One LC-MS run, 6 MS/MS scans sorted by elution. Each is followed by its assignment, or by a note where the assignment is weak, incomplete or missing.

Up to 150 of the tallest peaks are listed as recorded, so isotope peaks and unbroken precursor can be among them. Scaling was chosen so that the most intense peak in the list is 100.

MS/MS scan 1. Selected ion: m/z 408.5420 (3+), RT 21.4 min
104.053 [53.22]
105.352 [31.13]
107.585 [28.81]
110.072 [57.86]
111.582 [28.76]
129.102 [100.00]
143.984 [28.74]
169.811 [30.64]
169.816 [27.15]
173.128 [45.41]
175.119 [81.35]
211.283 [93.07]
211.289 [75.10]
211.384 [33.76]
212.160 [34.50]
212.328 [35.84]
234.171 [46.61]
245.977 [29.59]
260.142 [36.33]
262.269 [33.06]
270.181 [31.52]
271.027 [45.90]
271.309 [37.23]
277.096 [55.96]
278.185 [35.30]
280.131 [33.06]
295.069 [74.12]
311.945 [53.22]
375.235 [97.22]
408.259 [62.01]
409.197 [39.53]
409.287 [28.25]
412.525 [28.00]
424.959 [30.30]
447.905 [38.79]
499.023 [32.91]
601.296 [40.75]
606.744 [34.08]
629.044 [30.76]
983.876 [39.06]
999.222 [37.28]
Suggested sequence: no reliable match

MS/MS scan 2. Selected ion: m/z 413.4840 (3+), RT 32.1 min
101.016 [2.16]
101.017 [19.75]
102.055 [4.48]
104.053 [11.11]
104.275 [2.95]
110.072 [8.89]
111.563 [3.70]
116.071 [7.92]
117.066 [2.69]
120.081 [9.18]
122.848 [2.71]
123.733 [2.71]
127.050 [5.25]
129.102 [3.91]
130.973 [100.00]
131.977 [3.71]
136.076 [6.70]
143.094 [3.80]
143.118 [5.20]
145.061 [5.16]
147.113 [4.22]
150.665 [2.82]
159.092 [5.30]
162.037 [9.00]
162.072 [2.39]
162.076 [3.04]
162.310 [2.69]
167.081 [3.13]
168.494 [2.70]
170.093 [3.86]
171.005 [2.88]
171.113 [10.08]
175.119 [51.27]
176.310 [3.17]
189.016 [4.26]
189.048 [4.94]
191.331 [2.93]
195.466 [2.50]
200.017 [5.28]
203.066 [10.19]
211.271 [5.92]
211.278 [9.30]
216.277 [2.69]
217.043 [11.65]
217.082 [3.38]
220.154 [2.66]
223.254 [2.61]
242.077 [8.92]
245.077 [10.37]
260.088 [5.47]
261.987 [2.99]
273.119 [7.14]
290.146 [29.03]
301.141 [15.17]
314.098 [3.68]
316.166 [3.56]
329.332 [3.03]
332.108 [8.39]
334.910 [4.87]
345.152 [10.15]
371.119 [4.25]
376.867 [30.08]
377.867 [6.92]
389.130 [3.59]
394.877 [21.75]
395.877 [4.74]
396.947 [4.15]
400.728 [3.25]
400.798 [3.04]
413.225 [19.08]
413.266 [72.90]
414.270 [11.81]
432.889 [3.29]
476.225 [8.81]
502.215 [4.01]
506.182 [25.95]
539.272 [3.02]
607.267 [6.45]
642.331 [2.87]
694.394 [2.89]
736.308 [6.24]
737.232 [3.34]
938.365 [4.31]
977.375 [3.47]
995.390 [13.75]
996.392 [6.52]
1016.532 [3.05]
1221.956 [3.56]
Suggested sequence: not identified

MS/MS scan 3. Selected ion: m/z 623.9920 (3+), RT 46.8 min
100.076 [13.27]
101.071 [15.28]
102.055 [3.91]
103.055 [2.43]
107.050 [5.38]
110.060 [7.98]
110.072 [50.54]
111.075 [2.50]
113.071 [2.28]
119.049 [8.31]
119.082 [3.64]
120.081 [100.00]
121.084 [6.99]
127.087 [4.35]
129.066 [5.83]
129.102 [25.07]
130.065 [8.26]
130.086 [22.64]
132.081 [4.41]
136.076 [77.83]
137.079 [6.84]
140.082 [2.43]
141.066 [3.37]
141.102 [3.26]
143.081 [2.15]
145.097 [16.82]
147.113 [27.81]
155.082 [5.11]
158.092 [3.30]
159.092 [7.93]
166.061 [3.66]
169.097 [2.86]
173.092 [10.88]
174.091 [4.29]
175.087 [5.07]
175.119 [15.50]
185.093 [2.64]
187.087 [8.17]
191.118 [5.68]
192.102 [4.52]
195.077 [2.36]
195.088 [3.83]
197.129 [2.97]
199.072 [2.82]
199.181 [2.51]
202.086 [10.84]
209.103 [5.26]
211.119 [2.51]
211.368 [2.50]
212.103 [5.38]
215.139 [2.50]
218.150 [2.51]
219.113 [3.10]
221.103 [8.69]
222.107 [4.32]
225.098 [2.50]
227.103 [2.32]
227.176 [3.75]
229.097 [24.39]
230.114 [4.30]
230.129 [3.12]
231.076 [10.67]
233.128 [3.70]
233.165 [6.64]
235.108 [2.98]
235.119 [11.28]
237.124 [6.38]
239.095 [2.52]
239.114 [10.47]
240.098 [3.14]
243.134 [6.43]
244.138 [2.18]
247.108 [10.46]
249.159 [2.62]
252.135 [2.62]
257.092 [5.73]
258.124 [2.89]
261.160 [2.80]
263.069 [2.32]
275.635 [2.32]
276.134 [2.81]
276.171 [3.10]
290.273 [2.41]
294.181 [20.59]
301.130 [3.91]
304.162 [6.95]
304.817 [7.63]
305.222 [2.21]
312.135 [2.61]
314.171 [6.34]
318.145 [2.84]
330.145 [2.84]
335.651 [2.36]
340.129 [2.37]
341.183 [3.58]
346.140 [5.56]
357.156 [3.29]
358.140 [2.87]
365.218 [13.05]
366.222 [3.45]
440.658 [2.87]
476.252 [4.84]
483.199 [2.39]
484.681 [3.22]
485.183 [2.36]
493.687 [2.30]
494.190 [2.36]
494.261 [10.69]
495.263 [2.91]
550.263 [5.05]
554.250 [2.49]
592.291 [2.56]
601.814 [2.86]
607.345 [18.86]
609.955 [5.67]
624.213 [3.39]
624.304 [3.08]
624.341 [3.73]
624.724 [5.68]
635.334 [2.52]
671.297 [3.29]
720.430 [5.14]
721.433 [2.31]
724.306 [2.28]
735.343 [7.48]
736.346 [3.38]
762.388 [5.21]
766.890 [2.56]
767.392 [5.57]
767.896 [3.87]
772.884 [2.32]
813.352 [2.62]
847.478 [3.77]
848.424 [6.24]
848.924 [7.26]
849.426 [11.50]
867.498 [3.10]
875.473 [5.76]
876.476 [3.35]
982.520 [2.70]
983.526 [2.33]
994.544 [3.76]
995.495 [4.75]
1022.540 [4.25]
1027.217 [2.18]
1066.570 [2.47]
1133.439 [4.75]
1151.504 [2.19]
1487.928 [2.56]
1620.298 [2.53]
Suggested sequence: RNISYQLFINAPYDR 65%
Matched peaks:
y1 175.119
y4 550.263
y4²⁺ 275.635
y6 735.343
y7 848.424
y8 995.495
b6 762.388
b7 875.473
b8 1022.540
y1-NH3 158.092
y14-NH3²⁺ 848.924
a7 847.478
a8 994.544
immonium Q 101.071
immonium F 120.081
immonium Y 136.076
immonium F 13C 121.084
immonium Y 13C 137.079
y6 13C 736.346
y14-NH3²⁺ 13C 849.426
b7 13C 876.476

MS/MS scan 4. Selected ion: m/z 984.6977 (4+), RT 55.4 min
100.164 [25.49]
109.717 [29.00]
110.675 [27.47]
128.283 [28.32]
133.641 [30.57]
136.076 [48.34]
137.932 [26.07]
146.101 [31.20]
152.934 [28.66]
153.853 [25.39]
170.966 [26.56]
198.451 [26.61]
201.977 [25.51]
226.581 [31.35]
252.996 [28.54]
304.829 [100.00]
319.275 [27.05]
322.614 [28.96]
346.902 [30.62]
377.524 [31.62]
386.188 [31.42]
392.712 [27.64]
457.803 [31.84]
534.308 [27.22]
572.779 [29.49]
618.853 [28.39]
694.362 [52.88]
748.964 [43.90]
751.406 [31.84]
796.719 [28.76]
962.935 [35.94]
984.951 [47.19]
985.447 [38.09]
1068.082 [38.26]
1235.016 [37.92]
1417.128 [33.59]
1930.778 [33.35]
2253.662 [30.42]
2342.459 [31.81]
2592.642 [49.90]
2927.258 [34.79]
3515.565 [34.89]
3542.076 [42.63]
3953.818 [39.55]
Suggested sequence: none found

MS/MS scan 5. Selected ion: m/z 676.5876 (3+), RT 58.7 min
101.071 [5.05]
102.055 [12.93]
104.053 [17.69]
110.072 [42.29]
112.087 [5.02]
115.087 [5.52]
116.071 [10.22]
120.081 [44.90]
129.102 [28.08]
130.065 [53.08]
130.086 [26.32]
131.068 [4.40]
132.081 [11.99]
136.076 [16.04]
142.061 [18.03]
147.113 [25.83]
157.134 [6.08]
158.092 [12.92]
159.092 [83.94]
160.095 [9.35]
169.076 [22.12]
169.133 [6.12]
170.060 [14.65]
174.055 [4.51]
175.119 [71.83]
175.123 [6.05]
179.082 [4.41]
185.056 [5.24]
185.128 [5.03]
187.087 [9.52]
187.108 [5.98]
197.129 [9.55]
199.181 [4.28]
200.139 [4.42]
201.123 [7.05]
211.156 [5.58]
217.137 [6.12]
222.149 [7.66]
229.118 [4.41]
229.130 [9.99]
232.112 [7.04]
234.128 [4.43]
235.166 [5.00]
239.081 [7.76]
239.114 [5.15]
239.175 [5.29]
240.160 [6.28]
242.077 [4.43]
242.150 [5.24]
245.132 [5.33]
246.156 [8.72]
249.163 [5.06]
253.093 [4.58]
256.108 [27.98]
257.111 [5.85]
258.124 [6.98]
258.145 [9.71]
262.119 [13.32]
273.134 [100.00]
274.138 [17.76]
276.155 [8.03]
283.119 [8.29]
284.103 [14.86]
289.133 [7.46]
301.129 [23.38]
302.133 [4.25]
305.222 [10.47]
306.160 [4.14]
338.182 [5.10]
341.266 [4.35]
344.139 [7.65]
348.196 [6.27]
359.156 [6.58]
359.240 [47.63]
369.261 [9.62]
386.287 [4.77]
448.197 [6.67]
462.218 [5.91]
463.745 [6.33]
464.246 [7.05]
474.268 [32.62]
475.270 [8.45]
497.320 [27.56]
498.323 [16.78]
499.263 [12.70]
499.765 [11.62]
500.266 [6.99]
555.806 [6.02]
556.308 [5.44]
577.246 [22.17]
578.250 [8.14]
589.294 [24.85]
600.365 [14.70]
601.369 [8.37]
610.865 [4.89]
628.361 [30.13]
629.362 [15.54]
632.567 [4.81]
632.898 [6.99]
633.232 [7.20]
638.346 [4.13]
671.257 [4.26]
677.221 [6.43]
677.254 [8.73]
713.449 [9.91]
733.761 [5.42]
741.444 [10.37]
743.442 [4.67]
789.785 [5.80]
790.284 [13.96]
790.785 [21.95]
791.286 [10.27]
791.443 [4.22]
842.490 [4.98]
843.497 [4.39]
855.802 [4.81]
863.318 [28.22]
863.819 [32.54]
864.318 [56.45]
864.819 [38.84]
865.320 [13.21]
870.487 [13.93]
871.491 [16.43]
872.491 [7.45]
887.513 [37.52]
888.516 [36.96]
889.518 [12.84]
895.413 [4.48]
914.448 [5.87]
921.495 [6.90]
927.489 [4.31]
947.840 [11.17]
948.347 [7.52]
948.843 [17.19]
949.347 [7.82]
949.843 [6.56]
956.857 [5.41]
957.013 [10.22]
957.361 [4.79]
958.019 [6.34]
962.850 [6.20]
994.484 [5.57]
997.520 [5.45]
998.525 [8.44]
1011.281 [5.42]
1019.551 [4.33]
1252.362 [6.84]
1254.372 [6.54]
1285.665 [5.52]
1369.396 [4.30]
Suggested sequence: unidentified

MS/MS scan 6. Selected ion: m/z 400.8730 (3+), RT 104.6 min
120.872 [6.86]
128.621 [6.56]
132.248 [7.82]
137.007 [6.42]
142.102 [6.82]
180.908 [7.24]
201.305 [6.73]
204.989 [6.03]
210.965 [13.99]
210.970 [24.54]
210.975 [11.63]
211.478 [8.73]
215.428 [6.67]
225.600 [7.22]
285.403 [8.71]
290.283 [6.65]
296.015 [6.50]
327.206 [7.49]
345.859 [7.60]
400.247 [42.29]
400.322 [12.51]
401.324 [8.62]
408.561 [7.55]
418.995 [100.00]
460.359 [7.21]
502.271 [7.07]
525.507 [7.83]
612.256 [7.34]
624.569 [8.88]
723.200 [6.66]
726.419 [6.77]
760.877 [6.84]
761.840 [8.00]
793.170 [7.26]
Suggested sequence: no reliable match

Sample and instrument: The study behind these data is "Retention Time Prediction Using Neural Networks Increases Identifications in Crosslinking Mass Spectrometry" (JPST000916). organism=Escherichia coli. The enzyme used for digestion was trypsin. Recorded on Q Exactive.